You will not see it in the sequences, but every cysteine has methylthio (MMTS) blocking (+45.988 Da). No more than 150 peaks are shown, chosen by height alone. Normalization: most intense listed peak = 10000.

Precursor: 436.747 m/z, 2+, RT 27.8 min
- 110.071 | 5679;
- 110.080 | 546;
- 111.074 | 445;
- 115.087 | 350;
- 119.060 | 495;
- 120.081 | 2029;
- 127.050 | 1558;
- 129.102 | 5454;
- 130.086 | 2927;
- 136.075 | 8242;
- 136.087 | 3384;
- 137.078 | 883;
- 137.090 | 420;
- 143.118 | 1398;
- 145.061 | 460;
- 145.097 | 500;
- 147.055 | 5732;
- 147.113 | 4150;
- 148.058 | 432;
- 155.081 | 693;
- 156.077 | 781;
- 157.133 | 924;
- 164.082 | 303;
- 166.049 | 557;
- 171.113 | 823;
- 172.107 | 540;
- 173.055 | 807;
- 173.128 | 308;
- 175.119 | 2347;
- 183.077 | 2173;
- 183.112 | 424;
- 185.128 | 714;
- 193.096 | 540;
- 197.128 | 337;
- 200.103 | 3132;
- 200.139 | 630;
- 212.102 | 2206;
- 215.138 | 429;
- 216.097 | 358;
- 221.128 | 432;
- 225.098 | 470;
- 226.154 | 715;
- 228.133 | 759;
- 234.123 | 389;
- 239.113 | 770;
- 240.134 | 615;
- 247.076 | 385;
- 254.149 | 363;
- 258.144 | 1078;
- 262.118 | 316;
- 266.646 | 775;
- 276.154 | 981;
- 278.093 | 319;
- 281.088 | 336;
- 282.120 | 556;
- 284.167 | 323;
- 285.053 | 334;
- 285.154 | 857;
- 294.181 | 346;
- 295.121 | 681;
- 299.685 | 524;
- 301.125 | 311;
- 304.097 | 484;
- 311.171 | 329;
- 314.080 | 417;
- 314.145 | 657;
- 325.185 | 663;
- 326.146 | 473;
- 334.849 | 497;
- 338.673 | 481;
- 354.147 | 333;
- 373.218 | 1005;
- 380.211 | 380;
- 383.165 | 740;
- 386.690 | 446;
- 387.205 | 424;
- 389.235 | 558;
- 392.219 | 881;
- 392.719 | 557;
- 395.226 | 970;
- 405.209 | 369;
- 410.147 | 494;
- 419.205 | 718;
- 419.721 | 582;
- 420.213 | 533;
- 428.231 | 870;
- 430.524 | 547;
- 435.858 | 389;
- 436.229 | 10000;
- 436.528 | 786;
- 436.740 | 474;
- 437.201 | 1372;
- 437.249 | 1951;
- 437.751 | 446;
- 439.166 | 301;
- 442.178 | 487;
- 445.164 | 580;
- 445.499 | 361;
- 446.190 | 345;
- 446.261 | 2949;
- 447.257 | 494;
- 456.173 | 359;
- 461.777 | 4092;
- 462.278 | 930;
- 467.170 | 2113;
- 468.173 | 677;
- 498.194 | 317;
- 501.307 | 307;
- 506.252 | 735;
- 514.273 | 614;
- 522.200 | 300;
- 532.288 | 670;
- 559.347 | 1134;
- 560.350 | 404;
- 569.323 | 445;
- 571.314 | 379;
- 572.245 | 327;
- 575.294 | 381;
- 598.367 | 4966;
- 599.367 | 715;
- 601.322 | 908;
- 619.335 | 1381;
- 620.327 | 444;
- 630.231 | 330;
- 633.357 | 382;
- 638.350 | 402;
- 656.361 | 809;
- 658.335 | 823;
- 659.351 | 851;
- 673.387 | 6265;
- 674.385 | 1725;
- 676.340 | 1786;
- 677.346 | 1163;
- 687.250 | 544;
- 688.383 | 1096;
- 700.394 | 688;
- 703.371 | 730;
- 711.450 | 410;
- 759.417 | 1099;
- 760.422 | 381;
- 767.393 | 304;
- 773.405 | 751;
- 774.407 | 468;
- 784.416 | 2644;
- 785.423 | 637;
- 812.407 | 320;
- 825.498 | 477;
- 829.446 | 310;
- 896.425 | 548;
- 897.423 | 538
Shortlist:
  AQNIGLEK (very strong)
Mods: none
Formula: C37H65N11O13
Backbone bonds with an ion: 6 of 7
From protein: Epiplakin 1 (Eppk1, A0A8I6AHY5)
Protein positions: 1827-1834
Order not shown by the fragments: A1-Q2
Peaks accounted for: 147.113 y1; 276.154 y2; 389.235 y3; 446.261 y4; 559.347 y5; 673.387 y6; 200.103 b2; 314.145 b3; 129.102 y1-H2O; 130.086 y1-NH3; 258.144 y2-H2O; 656.361 y6-NH3; 784.416 y7-NH3; 392.219 y7-H2O++; 183.077 b2-NH3; 172.107 a2; 428.231 parent-NH3++; 285.154 internal NIG; 392.719 y7-H2O++ iso1; 560.350 y5 iso1; 674.385 y6 iso1; 785.423 y7-NH3 iso1

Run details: The sample comes from Rattus norvegicus. The digesting enzyme was trypsin. Spectra were recorded on Orbitrap Exploris 480 using HCD fragmentation.